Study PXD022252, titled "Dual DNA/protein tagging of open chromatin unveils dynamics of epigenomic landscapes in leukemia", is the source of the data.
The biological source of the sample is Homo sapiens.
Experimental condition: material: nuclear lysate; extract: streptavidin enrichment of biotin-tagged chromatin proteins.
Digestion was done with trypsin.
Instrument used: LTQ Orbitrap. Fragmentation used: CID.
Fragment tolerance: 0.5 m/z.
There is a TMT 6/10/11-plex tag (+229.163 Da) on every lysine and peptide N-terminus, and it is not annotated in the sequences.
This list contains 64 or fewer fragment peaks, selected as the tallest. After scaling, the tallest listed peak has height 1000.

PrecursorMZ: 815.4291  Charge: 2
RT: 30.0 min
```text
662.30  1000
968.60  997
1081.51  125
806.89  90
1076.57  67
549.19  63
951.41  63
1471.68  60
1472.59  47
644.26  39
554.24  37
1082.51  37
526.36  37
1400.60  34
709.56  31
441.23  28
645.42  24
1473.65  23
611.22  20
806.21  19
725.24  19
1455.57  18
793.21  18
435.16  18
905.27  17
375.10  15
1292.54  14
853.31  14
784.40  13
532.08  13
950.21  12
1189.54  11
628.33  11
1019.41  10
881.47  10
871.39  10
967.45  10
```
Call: PNLGNGADLPNYR (very high)
Intensity explained: 82% | Bonds covered: 5 of 12 | Protein's organism: Homo sapiens | Residues whose order the peaks leave open: P1-N2, N5-D8, P10-R13
Peaks accounted for:
* 441.23 = b2+
* 526.36 = a3+
* 549.19 = y4+
* 554.24 = b3+
* 611.22 = b4+
* 644.26 = y5-H2O+
* 662.30 = y5+
* 951.41 = b8-NH3+
* 968.60 = b8+
* 1076.57 = y10+
* 1081.51 = b9+
* 1082.51 = b9+ iso1